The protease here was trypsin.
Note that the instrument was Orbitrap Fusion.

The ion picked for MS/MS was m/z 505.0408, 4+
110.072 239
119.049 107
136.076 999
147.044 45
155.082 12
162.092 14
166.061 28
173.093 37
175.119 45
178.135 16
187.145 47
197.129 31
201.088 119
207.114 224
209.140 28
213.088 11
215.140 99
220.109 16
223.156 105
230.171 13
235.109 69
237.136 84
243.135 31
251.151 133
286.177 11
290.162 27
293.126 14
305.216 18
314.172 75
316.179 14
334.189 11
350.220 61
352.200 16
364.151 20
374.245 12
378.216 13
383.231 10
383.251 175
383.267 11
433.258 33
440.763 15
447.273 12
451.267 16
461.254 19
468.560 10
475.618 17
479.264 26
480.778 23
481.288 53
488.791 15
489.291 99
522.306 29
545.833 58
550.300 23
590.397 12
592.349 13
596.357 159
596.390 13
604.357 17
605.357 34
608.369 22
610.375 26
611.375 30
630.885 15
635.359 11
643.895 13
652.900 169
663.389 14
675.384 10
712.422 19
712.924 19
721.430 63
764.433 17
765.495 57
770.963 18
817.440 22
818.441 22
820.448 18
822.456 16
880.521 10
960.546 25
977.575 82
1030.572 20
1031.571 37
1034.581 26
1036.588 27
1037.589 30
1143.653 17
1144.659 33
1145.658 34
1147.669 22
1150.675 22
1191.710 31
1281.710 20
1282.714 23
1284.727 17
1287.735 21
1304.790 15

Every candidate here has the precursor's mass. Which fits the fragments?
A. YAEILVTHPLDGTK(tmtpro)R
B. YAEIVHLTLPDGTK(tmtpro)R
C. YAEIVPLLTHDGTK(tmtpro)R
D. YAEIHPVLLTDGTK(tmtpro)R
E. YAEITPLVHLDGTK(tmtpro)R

B. b and y ions matched in the spectrum: 9 for A, 17 for B, 10 for C, 9 for D and 8 for E.

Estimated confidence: 99%
Fragment matches: [(110.07, "imm(H)"), (136.08, "imm(Y)"), (173.09, "int AE-28"), (175.12, "y1"), (187.15, "int LT-28"), (197.13, "int LT-18"), (201.09, "int AE"), (207.11, "a2"), (209.14, "int VH-28"), (213.09, "int PD"), (215.14, "int LT"), (223.16, "int HL-28"), (235.11, "b2"), (237.14, "int VH"), (243.14, "int EI"), (251.15, "int HL"), (305.22, "cleaved tag"), (314.17, "int AEI"), (334.19, "int HLT-18"), (350.22, "int IVH"), (352.20, "int HLT"), (364.15, "b3"), (374.25, "y4-18^2"), (383.25, "y4^2"), (440.76, "y5^2"), (451.27, "int VHLT"), (479.26, "int EIVH"), (480.78, "y6-17^2"), (481.29, "y10^3"), (489.29, "y6^2"), (545.83, "y7^2"), (590.40, "y2-17"), (596.36, "y8^2"), (643.90, "y9-18^2"), (652.90, "y9^2"), (712.42, "y10-18^2"), (712.92, "y10-18^2 M+1"), (721.43, "y10^2"), (765.50, "y4"), (770.96, "y11^2"), (880.52, "y5"), (960.55, "y6-17"), (977.58, "y6"), (1191.71, "y8"), (1304.79, "y9")]